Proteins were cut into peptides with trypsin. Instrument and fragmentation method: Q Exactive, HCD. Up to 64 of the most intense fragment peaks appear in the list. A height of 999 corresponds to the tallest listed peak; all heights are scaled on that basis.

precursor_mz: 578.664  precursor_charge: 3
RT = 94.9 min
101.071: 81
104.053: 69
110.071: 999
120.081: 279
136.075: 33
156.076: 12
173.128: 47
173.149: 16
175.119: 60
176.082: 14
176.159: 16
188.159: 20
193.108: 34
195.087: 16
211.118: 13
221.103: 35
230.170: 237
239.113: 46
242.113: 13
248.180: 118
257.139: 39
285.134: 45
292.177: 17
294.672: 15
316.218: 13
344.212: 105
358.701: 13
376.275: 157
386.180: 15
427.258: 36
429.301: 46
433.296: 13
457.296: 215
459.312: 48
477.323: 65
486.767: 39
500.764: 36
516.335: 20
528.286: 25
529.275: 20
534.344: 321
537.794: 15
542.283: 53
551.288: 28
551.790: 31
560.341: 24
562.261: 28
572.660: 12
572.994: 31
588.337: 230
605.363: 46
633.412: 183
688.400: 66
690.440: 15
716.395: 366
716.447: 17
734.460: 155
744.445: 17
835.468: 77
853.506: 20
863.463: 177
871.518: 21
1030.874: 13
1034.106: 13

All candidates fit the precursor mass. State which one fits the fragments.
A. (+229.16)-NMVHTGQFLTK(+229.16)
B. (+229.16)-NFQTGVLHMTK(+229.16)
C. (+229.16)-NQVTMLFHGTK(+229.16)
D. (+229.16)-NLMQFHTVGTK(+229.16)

D
Matched b and y ions: 3 for A, 3 for B, 4 for C and 13 for D.

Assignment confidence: almost certain
What each peak is:
- 110.071: imm H
- 716.395: b4+
- 534.344: y3+
- 120.081: imm F
- 230.170: tag ion
- 588.337: b3+
- 457.296: b2+
- 633.412: y4+
- 863.463: b5+
- 376.275: y1+
- 734.460: y5+
- 344.212: b1+
- 101.071: imm Q
- 835.468: a5+
- 104.053: imm M
- 688.400: a4+
- 477.323: y2+
- 542.283: b7-H2O++
- 459.312: y2-H2O+
- 239.113: internal-HT
- 429.301: a2+
- 285.134: internal-FH
- 257.139: internal-FH-CO
- 427.258: y6-H2O++
- 500.764: b6++
- 221.103: internal-HT-H2O
- 551.790: b7++ M+1
- 551.288: b7++
- 560.341: a3+
- 871.518: y6+
- 853.506: y6-H2O+
- 516.335: y3-H2O+
- 716.447: y5-H2O+
- 386.180: internal-FHT
- 211.118: internal-HT-CO
- 316.218: a1+
- 572.660: prec-H2O+++